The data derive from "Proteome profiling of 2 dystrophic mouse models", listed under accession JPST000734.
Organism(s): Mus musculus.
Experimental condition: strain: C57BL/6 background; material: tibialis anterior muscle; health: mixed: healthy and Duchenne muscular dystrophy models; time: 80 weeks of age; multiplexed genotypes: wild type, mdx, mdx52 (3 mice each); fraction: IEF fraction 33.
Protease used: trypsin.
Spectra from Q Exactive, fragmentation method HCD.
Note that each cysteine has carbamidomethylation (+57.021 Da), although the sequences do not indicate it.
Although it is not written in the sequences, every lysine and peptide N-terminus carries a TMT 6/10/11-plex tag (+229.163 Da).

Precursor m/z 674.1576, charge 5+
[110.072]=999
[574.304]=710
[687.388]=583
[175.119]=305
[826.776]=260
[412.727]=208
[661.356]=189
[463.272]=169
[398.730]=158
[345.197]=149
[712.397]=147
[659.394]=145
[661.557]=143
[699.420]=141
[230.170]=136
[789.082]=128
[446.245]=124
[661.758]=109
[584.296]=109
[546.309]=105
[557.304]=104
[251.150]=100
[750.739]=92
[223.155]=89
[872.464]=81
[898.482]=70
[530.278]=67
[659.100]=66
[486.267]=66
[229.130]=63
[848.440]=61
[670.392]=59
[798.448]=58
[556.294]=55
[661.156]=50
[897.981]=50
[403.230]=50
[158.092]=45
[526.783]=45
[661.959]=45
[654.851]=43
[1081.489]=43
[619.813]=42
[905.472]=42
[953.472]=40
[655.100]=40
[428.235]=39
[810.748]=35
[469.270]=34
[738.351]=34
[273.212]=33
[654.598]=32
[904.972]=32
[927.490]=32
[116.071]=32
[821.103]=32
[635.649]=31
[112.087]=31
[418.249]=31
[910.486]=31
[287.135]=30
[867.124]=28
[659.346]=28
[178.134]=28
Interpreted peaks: y1+ 175.119, y3+ 403.230, y19+++ 810.748, y20+++ 848.440, b1+ 345.197, b2+ 446.245, b3+ 574.304, b4+ 687.388, b5++ 412.727, b6++ 469.270, b7++ 526.783, b8++ 584.296, b9++ 619.813, y1-NH3+ 158.092, y2-NH3+ 287.135, y4-CH4SO+ 486.267, y5-CH4SO+ 557.304, y6-CH4SO+ 670.392, y7-CH4SO+ 798.448, y8-CH4SO+ 927.490, b2-H2O+ 428.235, b3-H2O+ 556.294, a2+ 418.249, a3+ 546.309, a4+ 659.394, precursor-CH4SO^5 661.356, internal LH-CO 223.155, internal LH 251.150, imm H 110.072, imm R-NH3 112.087, intact tag 230.170, precursor-CH4SO^5 13C 661.557, precursor-CH4SO^5 13C2 661.758, precursor-CH4SO^5 13C3 661.959
Putative peptide: DTQLHLDDALRGQ[Ammonia-loss]DDLKEQLAM[Oxidation]VER
How sure: speculative
Also possible: DTQLHLDDALRGQDDLKEQ[Ammonia-loss]LAM[Oxidation]VER (speculative)
Localization is not certain.